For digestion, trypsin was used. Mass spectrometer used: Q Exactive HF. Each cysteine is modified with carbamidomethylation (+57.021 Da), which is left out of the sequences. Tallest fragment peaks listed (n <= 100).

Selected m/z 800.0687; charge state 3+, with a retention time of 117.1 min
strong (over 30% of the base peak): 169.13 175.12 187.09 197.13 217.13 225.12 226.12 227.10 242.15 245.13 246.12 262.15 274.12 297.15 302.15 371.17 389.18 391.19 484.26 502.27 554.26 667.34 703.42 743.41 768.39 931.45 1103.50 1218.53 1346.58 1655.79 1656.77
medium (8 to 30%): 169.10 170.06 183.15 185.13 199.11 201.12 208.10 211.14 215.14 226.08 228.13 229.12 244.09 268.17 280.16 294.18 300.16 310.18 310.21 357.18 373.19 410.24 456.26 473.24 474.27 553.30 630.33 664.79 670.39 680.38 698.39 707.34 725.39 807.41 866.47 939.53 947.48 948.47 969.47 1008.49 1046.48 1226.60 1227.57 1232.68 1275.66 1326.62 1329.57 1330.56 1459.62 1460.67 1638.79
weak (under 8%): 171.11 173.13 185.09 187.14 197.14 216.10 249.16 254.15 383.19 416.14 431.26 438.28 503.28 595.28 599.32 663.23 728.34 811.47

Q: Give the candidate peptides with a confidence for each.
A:
1. LQPFGSLPVIQDGDYTLYESR 0.99

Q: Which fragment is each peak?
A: 1218.53 is y10, 1103.50 is y9, 242.15 is b2, 554.26 is y4, 262.15 is y2, 768.39 is y6, 1346.58 is y11, 931.45 is y7, 667.34 is y5, 743.41 is b7, 197.13 is int PV, 302.15 is int PFG, 1655.79 is y14, 502.27 is int PFGSL, 225.12 is b2-NH3, 175.12 is y1, 391.19 is y3, 389.18 is int PFGS, 245.13 is y2-NH3, 169.13 is int PV-CO, 226.12 is int QP, 1329.57 is y11-NH3, 215.14 is int TL, 310.21 is int LPV, 630.33 is b6, 1046.48 is y8, 725.39 is b7-H2O, 357.18 is int IQD, 183.15 is int LP-CO, 373.19 is y3-H2O, 211.14 is int LP, 664.79 is y11-H2O^2, 244.09 is int QD, 939.53 is b9, 1638.79 is y14-NH3, 201.12 is int SL, 553.30 is int PVIQD, 599.32 is int PFGSLP, 416.14 is int QDGD, 187.14 is int TL-CO, 173.13 is int SL-CO, 216.10 is int QD-CO